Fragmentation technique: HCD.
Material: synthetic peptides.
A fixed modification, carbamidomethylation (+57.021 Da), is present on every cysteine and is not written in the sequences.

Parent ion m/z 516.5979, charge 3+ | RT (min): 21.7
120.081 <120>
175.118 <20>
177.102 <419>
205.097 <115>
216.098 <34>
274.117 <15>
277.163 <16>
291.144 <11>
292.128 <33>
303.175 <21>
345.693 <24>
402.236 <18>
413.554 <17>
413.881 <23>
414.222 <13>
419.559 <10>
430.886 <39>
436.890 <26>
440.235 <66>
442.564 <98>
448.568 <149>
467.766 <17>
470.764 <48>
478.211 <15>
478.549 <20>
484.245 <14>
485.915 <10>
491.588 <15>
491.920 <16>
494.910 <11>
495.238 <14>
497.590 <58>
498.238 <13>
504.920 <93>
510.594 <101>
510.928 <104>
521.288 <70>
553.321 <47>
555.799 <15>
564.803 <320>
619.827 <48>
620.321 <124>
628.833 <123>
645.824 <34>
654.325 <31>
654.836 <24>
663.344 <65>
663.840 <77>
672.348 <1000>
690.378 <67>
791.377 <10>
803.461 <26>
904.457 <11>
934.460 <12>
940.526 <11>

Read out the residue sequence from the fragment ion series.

The neutral mass is 1546.772 Da for the 3+ precursor at m/z 516.5979.

Reading the y ions from the C-terminus, with water plus a proton (19.018) as the start:
y1 175.118: +156.100 = R
y2 303.175: +128.057 = Q
y3 440.235: +137.060 = H
y4 553.321: +113.086 = L/I
y5 690.378: +137.057 = H
y6 803.461: +113.083 = L/I
y7 940.526: +137.065 = H
Between the last y ion and the whole peptide (MH+): 607.25 = a gap that this step does not resolve

Stepping through the b ions from the N-terminus, beginning from a proton (1.007):
b2 205.097: +204.090 = a gap that could be F + G
b3 292.128: +87.031 = S

The complement of y 940.526 lies 316.13 from b 292.128: a gap that could be C(+57.02) + R

The steps fix (204.090 Da)S(316.13 Da)HLHLHQR, where a mass stands for residues that they leave open. L is written for L/I.

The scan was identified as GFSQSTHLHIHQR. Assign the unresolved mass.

GF weighs 204.090, for the gap of 204.090.
QST weighs 316.138, for the gap of 316.13.
Its calculated mass is 1546.775 Da, and the precursor gives 1546.772.

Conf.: confident, 99%
Annotation:
- 120.08: Imm-F
- 175.12: y1
- 177.10: a2
- 205.10: b2
- 216.10: int SQ
- 274.12: b3-H2O
- 277.16: y4++
- 292.13: b3
- 303.18: y2
- 345.69: y5++
- 402.24: y6++
- 419.56: y10+++
- 440.24: y3
- 448.57: y11+++
- 470.76: y7++
- 497.59: y12+++
- 498.24: b9++
- 510.59: p-H2O+++
- 510.93: p-NH3+++
- 521.29: y8++
- 553.32: y4
- 555.80: y9-H2O++
- 564.80: y9++
- 619.83: y10-H2O++
- 620.32: y10-NH3++
- 628.83: y10++
- 663.34: y11-H2O++
- 663.84: y11-NH3++
- 672.35: y11++
- 690.38: y5
- 803.46: y6
- 940.53: y7